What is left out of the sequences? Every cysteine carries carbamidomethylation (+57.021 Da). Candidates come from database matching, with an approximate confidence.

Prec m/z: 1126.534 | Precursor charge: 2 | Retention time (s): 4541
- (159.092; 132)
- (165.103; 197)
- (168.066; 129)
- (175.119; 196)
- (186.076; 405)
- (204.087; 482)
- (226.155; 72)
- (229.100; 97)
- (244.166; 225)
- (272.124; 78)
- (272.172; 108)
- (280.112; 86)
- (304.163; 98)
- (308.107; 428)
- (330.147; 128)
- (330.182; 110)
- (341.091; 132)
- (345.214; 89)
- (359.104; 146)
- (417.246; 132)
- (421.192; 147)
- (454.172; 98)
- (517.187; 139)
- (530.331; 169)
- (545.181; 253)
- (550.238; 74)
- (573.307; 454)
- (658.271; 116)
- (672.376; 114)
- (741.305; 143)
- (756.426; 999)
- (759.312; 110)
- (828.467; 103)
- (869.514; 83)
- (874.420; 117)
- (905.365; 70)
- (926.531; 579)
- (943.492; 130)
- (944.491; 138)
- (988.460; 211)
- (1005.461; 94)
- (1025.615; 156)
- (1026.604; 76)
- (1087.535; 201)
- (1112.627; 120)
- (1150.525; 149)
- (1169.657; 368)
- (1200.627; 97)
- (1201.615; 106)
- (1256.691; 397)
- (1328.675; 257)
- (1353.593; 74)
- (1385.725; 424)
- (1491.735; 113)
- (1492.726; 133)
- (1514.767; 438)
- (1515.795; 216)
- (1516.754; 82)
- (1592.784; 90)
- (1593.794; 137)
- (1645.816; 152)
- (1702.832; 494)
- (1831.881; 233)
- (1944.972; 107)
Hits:
- FCLEGMEESGSVGLPELLER 99%
Chemical formula: C96H154N24O34S2
Theoretical neutral mass: 2251.0501 Da
Matched intensity: 46%
Bond coverage: 16 of 19
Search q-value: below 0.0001
Precursor neutral mass: 2251.053 Da
Fragment matches:
175.119: y1
280.112: a2
304.163: y2
308.107: b2
417.246: y3
421.192: b3
530.331: y4
550.238: b4
756.426: y6
869.514: y7
926.531: y8
1112.627: y10
1169.657: y11
1256.691: y12
1385.725: y13
1514.767: y14
1645.816: y15
1702.832: y16
1831.881: y17
1944.972: y18

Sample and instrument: Peptides were generated by digestion with trypsin. Fragmentation | HCD.